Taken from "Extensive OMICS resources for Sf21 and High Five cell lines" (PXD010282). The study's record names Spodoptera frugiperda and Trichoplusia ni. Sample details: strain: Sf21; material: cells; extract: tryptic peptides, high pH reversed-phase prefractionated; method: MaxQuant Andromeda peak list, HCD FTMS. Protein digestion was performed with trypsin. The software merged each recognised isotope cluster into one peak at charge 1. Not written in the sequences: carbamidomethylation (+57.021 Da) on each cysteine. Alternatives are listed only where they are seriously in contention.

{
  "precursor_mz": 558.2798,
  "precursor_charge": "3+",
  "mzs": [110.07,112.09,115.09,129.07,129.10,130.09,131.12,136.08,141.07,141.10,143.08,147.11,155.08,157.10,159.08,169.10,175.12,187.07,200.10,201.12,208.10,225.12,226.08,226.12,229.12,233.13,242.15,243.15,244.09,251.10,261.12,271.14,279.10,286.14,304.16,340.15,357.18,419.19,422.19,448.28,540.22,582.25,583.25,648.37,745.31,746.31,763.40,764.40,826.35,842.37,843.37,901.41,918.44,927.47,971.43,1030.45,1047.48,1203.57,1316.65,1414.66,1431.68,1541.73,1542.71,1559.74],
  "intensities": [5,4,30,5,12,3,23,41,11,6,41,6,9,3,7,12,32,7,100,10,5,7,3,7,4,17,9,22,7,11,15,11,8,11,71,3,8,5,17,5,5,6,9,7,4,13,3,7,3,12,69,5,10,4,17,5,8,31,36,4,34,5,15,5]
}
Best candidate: LQDIGVENTEENRR
Reliability: 0.99
Modified residues: none
Theoretical neutral mass: 1671.8176 Da
Mass error: -0.0 ppm
Explained intensity: 24%
Cleavages seen: 7 of 13
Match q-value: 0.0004
Precursor neutral mass: 1671.818 Da
Explained peaks: 175.12 = y1 | 918.44 = y7 | 1047.48 = y8 | 1203.57 = y10 | 1316.65 = y11 | 1431.68 = y12 | 1559.74 = y13 | 242.15 = b2 | 357.18 = b3 | 901.41 = y7-17 | 1030.45 = y8-17 | 1414.66 = y12-17 | 1541.73 = y13-18 | 1542.71 = y13-17 | 225.12 = b2-17 | 340.15 = b3-17 | 112.09 = immonium R-17